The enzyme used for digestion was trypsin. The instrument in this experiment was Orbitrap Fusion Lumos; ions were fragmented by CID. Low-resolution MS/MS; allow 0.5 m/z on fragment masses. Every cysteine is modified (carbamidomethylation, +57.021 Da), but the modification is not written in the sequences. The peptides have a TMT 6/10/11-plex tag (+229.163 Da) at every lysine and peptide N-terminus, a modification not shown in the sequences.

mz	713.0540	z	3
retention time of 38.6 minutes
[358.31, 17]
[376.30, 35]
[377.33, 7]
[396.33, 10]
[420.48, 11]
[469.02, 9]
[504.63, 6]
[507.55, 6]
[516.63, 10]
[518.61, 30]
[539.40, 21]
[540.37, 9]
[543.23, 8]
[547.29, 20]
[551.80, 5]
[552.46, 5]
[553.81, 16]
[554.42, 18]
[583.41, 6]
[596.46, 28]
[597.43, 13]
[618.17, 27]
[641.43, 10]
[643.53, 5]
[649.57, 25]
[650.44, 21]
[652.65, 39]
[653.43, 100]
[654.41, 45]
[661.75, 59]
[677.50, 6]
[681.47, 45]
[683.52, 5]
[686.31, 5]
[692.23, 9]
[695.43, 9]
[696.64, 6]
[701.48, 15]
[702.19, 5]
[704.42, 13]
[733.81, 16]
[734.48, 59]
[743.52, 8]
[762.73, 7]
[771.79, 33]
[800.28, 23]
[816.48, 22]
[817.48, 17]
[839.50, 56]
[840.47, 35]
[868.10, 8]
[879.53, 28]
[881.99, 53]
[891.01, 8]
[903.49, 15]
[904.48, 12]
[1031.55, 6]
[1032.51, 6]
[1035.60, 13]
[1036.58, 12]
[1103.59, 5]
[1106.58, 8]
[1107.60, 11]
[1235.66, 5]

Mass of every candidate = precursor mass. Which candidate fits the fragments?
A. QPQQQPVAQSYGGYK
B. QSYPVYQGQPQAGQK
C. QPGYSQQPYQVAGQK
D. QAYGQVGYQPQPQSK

A fits best.

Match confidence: 0.99
Ion assignments: {"b1": 358.31, "y1": 376.30, "y1 13C": 377.33, "y7-H2O++": 507.55, "y7++": 516.63, "b7++": 518.61, "y2": 539.40, "y2 13C": 540.37, "y8++": 551.80, "b8++": 553.81, "b3": 583.41, "y3": 596.46, "y3 13C": 597.43, "b9++": 618.17, "b10-H2O++": 652.65, "y4": 653.43, "y4 13C": 654.41, "b10++": 661.75, "a4": 683.52, "b12++": 771.79, "b13++": 800.28, "y5": 816.48, "b5": 839.50, "b5 13C": 840.47, "y6": 903.49, "y7": 1031.55, "b7": 1035.60, "b8": 1106.58}